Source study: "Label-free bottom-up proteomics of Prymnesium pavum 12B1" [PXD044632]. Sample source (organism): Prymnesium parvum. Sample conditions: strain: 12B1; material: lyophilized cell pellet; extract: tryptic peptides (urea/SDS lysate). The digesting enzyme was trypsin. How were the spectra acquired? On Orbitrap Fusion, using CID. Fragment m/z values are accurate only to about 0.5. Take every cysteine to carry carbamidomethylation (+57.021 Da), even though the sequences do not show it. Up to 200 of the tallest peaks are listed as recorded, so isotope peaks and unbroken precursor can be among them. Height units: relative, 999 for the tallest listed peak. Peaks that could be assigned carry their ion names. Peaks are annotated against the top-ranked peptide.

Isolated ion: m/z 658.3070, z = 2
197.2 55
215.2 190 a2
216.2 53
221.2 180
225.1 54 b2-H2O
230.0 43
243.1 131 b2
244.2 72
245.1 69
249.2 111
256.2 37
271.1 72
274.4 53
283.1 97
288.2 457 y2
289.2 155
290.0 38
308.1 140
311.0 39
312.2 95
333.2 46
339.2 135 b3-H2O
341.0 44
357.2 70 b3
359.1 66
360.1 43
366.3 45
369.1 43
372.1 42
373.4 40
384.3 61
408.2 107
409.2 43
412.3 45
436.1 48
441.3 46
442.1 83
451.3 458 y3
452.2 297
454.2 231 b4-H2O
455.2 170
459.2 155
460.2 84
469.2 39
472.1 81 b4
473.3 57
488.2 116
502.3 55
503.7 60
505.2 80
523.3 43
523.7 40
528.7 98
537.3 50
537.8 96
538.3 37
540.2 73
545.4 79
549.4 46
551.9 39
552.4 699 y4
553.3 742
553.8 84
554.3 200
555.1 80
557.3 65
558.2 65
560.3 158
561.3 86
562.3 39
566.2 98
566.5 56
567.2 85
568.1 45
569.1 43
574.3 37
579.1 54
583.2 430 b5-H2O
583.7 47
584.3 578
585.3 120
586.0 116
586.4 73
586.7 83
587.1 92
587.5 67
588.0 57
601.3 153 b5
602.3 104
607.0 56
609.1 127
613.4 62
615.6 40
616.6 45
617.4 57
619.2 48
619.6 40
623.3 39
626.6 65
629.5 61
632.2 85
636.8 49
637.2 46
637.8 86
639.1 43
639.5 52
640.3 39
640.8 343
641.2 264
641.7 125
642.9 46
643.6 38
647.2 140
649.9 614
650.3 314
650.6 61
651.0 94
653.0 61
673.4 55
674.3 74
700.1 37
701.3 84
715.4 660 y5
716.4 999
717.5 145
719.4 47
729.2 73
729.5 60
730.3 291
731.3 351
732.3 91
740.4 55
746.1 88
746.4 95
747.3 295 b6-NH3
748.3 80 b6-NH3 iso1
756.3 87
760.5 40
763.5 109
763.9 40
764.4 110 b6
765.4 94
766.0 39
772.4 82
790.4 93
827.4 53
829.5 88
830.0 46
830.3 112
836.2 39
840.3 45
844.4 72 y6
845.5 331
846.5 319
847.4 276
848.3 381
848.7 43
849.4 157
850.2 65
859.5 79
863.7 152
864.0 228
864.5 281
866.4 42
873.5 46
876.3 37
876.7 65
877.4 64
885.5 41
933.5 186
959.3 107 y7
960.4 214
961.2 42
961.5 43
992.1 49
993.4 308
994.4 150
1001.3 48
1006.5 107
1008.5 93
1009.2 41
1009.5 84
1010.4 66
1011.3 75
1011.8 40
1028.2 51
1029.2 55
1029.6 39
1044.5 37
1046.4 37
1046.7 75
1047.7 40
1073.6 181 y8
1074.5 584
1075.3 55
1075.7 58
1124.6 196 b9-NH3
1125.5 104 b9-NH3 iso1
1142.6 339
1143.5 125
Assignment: EINDEYTYIR
Confidence: very high
Modifications: none
Calculated mass: 1314.6092 Da
Precursor mass error: -7.4 ppm
Intensity explained: 20%
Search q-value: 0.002
Protein: Enkurin domain-containing protein (AB1Y20_005876, A0AB34J0T0)
Protein positions: 212-221
Observed mass: 1314.599 Da
Order taken from the database: E1-I2, I9-R10